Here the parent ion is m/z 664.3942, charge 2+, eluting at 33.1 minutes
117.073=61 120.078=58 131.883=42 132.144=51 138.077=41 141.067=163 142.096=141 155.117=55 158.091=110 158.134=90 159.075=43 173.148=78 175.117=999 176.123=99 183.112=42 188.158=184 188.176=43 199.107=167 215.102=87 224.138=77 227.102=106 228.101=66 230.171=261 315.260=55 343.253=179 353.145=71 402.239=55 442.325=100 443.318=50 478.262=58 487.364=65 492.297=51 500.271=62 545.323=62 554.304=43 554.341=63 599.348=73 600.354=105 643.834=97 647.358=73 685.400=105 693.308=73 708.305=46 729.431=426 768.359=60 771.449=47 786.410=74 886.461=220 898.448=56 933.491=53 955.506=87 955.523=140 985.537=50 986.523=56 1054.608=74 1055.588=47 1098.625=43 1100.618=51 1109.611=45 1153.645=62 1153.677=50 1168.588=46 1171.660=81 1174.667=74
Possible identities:
- (tmt)-LVDATPEVVR, probability 99%
PTMs: a TMT 6/10/11-plex tag on the N-terminus | Mass error: +2.1 ppm | Intensity explained: 45% | Protein match: PPM-type phosphatase domain-containing protein (HaLaN_00795, A0A699YH37) | Position in protein: 196-205 | Residues the ladder does not order: A4-T5, P6-E7
Ion assignments: 158.091 is y1-NH3; 175.117 is y1; 176.123 is y1 M+1; 230.171 is whole tag; 315.260 is a1; 343.253 is b1; 442.325 is b2; 599.348 is y5; 729.431 is b5; 771.449 is y7; 886.461 is y8; 955.523 is b7; 985.537 is y9; 1054.608 is b8; 1153.677 is b9

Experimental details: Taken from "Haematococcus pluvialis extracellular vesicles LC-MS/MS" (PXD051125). Recorded for this sample: organism: Haematococcus pluvialis; material: extracellular vesicles from culture medium; treatment: high light (350 µmol/m2/s) and sodium acetate (45 mM) stress; extract: exosome protein extraction kit, tryptic peptides; method: TMT labelling, HPLC fractionation, LC-MS/MS. The digest was prepared with trypsin.